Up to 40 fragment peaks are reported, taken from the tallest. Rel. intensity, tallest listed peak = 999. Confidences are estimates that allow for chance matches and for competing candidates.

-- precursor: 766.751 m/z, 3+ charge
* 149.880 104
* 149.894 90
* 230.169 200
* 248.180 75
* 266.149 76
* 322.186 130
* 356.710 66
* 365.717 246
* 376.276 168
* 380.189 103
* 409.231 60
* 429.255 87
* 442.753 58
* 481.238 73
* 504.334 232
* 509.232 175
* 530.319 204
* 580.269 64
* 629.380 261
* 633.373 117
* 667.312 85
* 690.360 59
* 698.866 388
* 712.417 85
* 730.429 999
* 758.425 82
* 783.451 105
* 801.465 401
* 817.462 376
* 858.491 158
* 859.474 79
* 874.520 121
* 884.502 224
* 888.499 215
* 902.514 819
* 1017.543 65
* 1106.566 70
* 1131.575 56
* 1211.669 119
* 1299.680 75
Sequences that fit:
  [TMT6plex]-AQTVTATPPANEASPEQK[TMT6plex] (confidence 0.99)
PTMs: a TMT 6/10/11-plex tag on the N-terminus and a TMT 6/10/11-plex tag on K18
Intensity explained: 83%
Backbone bonds with an ion: 14 of 17
Observed mass: 2297.231 Da
Order not shown by the fragments: A1-T3, P9-A10
Explained peaks: y1 = 376.276, y2 = 504.334, y3 = 633.373, y4²⁺ = 365.717, y5 = 817.462, y5²⁺ = 409.231, y6 = 888.499, y7 = 1017.543, y8 = 1131.575, y10 = 1299.680, y11²⁺ = 698.866, b3 = 530.319, b4 = 629.380, b5 = 730.429, b6 = 801.465, b7 = 902.514, y4-H2O²⁺ = 356.710, y11-NH3²⁺ = 690.360, b5-H2O = 712.417, b6-H2O = 783.451, b7-H2O = 884.502, a7 = 874.520, PPA internal = 266.149, PPAN internal = 380.189, PPANE internal = 509.232, PPANEA internal = 580.269, tag ion = 230.169

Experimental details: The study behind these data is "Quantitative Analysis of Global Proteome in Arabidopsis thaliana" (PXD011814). The sample was obtained from Arabidopsis thaliana. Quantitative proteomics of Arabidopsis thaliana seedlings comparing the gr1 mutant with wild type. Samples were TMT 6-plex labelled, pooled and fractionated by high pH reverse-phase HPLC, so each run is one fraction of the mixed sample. Conditions of this sample: material: seedling. Peptides were generated by digestion with trypsin. Peptides were fragmented with HCD and the spectra were recorded on Q Exactive.